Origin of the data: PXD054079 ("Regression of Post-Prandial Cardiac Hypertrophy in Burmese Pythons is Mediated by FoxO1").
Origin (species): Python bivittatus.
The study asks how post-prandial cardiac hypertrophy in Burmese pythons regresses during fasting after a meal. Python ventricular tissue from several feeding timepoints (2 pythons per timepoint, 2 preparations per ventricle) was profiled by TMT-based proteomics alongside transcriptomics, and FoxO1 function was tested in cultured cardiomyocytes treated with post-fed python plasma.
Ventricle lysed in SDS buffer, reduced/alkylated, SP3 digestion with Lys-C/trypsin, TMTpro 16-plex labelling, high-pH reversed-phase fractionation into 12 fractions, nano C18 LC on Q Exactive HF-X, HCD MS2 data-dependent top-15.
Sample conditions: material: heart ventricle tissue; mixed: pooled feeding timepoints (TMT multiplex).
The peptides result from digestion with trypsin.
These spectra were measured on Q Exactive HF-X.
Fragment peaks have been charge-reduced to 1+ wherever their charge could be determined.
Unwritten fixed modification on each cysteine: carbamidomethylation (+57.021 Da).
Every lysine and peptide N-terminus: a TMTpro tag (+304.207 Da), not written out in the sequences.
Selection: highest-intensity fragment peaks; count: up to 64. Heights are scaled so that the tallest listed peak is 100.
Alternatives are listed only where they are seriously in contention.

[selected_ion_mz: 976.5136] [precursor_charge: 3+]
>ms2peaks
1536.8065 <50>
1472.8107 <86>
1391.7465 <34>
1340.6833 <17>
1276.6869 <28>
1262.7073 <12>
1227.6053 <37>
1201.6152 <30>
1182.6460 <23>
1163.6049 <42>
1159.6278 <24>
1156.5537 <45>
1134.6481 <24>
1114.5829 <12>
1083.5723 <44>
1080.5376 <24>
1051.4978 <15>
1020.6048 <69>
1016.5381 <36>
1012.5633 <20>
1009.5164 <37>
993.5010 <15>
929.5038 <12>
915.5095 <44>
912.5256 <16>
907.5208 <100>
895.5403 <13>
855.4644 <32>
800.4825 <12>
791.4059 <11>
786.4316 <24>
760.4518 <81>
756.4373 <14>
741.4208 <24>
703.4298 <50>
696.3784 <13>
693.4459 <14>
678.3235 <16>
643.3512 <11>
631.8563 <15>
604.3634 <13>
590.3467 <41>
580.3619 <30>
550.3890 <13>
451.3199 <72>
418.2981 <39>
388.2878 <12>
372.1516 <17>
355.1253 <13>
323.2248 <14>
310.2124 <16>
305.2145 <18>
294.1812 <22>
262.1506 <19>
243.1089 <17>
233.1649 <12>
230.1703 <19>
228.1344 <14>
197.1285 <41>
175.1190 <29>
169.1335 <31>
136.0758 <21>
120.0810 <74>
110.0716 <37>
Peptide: GEVIGFINQEPVLFSTTIM[Oxidation]ENIR, probability 90%
Modified residues: oxidation on M19; Calculated monoisotopic mass: 2926.5435 Da; Mass error: -8.4 ppm; Matched intensity: 51%; Bonds covered: 15 of 22; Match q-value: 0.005; Organism: Python bivittatus; Observed mass: 2926.519 Da; Order not shown by the fragments: G1-V3, P11-V12, M19-I22
Assignments: 907.5208: b6 | 1472.8107: y13-64 | 760.4518: b5 | 120.0810: immonium F | 1020.6048: b7 | 1536.8065: y13 | 703.4298: b4 | 1163.6049: y10-64 | 590.3467: b3 | 1227.6053: y10 | 1016.5381: y9-64 | 1391.7465: b10 | 175.1190: y1 | 1276.6869: y11-64 | 1134.6481: b8 | 1080.5376: y9 | 305.2145: whole tag | 372.1516: int. NQE | 1340.6833: y11 | 310.2124: int. PVL | 678.3235: y5 | 993.5010: y8 | 929.5038: y8-64 | 1262.7073: b9 | 791.4059: y6